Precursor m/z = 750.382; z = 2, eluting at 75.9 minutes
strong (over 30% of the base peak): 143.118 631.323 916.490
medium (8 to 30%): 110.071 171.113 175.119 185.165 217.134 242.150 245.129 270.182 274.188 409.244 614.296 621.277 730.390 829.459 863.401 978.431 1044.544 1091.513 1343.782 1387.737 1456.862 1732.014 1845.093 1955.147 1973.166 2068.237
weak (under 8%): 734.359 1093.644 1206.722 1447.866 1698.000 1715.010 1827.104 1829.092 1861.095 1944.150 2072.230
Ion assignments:
y9 978.431
y6 621.277
y10 1091.513
b4 409.244
y1 175.119
y8 863.401
y7 734.359
Best hit: [-17.0265]-QIALIDEISGGNMR (90%)
Share of listed intensity explained: 14%
Stretches of unproven order: Q1-L4, S9-M13

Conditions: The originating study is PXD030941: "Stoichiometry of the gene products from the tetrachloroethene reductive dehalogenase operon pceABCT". The digest was prepared with trypsin. MS instrument: Orbitrap Exploris 480.